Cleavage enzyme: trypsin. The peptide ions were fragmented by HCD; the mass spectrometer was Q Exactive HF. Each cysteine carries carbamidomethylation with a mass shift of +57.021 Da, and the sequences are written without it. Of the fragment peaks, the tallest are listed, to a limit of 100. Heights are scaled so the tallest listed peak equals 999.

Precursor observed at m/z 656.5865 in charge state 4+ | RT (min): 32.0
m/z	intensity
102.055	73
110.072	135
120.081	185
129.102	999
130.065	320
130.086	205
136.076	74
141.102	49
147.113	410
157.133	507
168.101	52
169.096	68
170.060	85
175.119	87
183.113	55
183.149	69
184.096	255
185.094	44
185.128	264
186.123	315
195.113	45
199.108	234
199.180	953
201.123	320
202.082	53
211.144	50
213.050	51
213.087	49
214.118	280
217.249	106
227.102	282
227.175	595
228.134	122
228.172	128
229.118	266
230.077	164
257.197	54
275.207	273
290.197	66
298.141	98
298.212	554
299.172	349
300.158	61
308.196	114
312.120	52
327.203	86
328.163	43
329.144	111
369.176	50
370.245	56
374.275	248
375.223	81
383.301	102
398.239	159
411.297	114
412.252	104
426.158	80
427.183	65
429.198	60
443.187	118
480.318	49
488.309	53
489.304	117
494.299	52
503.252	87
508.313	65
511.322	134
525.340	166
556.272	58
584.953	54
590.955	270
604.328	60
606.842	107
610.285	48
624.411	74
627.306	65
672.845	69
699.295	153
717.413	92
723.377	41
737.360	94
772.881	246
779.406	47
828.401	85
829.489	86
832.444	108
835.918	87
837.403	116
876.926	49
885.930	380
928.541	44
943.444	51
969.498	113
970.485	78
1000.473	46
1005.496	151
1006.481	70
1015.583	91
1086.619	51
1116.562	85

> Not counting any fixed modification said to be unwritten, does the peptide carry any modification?
Yes. Modification entry: succinylation on K13.

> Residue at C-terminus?
K = lysine.

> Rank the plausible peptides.
IIAINVNDPEAEK[Succinyl]FHDIDDVKK
How sure: 0.99

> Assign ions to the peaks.
imm(E) 102.055 | imm(H) 110.072 | imm(F) 120.081 | y1-18 129.102 | y1-17 130.086 | y1 147.113 | a2 199.180 | b2 227.175 | y2-18 257.197 | y2 275.207 | int. PEA 298.141 | b3 298.212 | int. AIN 299.172 | int. INV 327.203 | int. NVN 328.163 | int. VND 329.144 | y3 374.275 | a4 383.301 | int. AINV 398.239 | b4 411.297 | int. IAIN 412.252 | int. PEAE 427.183 | int. AEK[Succinyl] 429.198 | int. NVND 443.187 | y4 489.304 | b5-17 508.313 | b5 525.340 | y14^3+ 590.955 | y5 604.328 | b6 624.411 | y10^2+ 672.845 | y6 717.413 | y11^2+ 737.360 | y12^2+ 772.881 | y13-18^2+ 828.401 | y7 832.444 | y13^2+ 837.403 | y14-18^2+ 876.926 | y14^2+ 885.930 | y15^2+ 943.444 | y8 969.498 | y16^2+ 1000.473 | y9 1116.562

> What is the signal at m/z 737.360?
The peak at m/z 737.360 is assigned to y11^2+, which represents the last 11 residues (EKFHDIDDVKK), charge 2+.

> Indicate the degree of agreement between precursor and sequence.
With a calculated m/z of 656.5867, the error comes to -0.3 ppm.

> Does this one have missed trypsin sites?
Number missed: 1, directly after K21.

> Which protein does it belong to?
Inorganic pyrophosphatase 2, mitochondrial (Ppa2, Q91VM9), residues 199 to 220.